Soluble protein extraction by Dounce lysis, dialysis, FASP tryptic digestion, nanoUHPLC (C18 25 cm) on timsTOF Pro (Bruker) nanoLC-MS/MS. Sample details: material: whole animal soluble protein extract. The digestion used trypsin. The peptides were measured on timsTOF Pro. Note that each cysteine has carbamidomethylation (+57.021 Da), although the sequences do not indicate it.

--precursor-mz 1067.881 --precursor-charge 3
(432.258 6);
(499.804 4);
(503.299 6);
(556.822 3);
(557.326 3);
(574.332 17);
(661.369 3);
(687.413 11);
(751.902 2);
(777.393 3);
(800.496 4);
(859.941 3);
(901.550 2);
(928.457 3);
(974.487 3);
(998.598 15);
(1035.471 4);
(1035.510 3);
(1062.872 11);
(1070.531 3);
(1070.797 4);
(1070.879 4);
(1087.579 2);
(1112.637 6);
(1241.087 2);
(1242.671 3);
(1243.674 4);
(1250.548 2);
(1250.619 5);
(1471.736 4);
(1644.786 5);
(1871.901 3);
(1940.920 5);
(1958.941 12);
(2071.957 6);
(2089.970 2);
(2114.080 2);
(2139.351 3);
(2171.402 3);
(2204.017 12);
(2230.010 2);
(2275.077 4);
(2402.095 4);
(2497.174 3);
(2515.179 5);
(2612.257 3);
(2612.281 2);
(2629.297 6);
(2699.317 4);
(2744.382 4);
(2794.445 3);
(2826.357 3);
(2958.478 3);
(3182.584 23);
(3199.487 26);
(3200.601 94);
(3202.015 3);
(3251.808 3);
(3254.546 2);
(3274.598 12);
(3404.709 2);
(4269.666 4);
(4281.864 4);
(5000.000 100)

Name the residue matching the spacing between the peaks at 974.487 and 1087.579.
Peak-to-peak difference 113.092; matches leucine or isoleucine (L/I), residue mass 113.084.

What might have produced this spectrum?
IIYRDPESIYSFCLNSMNPTLLAAGLSR
Match confidence: 99%

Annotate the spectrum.
432.258	y4
503.299	y5
574.332	y6
687.413	y7
800.496	y8
901.550	y9
998.598	y10
499.804	y10 2+
1112.637	y11
556.822	y11 2+
1243.674	y12
661.369	b5
974.487	b8
1087.579	b9
1250.619	b10
1644.786	b13
1871.901	b15
1958.941	b16
2089.970	b17
2204.017	b18
2402.095	b20
2515.179	b21
2699.317	b23
1070.531	b9-NH3
1940.920	b16-H2O
2071.957	b17-H2O
2497.174	b21-H2O
557.326	y11 2+ 13C

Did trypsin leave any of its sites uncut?
The number of missed sites is 1: after R4.